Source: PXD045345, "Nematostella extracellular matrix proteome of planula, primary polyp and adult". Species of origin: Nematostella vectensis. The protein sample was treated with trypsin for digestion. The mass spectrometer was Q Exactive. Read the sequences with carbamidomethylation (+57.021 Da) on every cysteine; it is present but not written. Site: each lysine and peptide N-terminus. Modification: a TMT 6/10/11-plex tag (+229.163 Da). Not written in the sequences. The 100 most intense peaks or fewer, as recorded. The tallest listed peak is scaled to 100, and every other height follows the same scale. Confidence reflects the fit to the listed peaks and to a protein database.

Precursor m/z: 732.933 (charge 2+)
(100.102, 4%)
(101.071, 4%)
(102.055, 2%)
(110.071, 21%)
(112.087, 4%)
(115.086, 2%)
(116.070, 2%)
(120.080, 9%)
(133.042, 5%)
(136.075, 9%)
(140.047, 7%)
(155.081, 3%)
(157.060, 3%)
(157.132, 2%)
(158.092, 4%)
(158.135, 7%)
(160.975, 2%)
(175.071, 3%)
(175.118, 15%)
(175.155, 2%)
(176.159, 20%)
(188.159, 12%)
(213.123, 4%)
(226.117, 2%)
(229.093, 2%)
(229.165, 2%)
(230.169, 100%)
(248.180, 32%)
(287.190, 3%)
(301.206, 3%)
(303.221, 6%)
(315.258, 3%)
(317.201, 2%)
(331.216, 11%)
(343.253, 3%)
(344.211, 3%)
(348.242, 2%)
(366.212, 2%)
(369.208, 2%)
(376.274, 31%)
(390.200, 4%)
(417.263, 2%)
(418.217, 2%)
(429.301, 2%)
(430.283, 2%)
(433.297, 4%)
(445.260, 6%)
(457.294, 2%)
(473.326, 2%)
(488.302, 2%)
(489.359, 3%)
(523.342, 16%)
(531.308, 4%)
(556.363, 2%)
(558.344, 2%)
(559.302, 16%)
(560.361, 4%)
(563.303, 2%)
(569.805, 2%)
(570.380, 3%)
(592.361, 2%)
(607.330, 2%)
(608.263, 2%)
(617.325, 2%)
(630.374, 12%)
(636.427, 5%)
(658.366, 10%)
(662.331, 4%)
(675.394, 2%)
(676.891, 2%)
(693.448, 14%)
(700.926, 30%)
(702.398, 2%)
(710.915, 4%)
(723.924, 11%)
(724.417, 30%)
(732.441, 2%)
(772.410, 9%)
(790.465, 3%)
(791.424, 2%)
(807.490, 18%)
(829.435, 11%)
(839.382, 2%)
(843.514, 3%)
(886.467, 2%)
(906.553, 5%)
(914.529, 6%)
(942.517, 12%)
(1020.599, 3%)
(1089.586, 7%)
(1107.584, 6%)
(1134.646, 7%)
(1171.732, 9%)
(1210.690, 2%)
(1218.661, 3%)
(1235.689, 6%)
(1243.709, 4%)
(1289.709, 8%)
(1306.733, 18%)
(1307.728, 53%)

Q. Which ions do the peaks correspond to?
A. 120.08 = imm. F | 230.17 = intact tag | 303.22 = a1 | 331.22 = b1 | 376.27 = y1 | 417.26 = a2 | 445.26 = b2 | 523.34 = y2 | 531.31 = a3 | 559.30 = b3 | 630.37 = a4 | 636.43 = y3 | 658.37 = b4 | 693.45 = y4 | 723.92 = parent-H2O^2 | 724.42 = parent-NH3^2 | 772.41 = b5 | 790.47 = y5-NH3 | 807.49 = y5 | 829.44 = b6 | 906.55 = y6 | 942.52 = b7 | 1020.60 = y7 | 1089.59 = b8 | 1134.65 = y8

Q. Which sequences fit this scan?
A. TNNVNGLFK, 99%

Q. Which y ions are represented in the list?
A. y1, y2, y3, y4, y5, y6, y7 and y8.

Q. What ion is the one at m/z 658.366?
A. The peak at m/z 658.366 is the ion b4, which here means the first 4 residues (TNNV), charge 1+.

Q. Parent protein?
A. Bardet-Biedl syndrome 2 protein homolog (NEMVEDRAFT_v1g235159, A7S9V7), residues 686 to 694.

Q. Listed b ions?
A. b1, b2, b3, b4, b5, b6, b7 and b8.